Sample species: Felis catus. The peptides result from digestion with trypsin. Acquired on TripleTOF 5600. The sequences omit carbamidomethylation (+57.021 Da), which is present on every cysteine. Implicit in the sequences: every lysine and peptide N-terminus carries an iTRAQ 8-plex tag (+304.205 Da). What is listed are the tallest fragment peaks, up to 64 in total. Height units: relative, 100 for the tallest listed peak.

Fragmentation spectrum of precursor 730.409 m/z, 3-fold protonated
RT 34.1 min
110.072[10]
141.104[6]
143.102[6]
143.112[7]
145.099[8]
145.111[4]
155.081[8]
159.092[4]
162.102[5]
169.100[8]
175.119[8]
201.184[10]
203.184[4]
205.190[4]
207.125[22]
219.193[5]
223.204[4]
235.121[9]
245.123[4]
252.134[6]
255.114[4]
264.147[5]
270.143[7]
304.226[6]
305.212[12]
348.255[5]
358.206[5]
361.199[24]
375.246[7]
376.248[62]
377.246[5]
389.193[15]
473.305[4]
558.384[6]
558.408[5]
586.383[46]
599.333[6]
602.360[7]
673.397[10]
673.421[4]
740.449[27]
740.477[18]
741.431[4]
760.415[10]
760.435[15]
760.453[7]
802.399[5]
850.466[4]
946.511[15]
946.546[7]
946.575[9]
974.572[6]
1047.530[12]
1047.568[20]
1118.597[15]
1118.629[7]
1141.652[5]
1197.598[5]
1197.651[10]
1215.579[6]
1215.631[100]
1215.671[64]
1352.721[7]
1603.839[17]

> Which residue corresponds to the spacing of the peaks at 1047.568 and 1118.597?
The gap equals 71.029 and corresponds to alanine (A), which has a residue mass of 71.037.

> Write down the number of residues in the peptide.
19 residues.

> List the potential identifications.
APLPGPHPATWSAGGIISR
Match confidence: near certain, 99%
Close rivals: none close

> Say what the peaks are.
175.119 -> y1; 602.360 -> y6; 673.397 -> y7; 760.435 -> y8; 946.511 -> y9; 1047.568 -> y10; 1118.597 -> y11; 1215.631 -> y12; 1352.721 -> y13; 1603.839 -> y16; 376.248 -> b1; 473.305 -> b2; 586.383 -> b3; 740.449 -> b5; 974.572 -> b7; 245.123 -> y2-NH3; 358.206 -> y3-NH3; 1197.651 -> y12-H2O; 599.333 -> y12-H2O^2+; 850.466 -> y17-NH3^2+; 348.255 -> a1; 558.384 -> a3; 946.575 -> a7; 155.081 -> int. PG; 207.125 -> int. PH-CO; 235.121 -> int. PH; 252.134 -> int. PGP; 270.143 -> int. PAT; 389.193 -> int. PGPH; 110.072 -> imm(H); 159.092 -> imm(W); 305.212 -> tag ion

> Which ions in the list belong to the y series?
y1, y6, y7, y8, y9, y10, y11, y12, y13 and y16.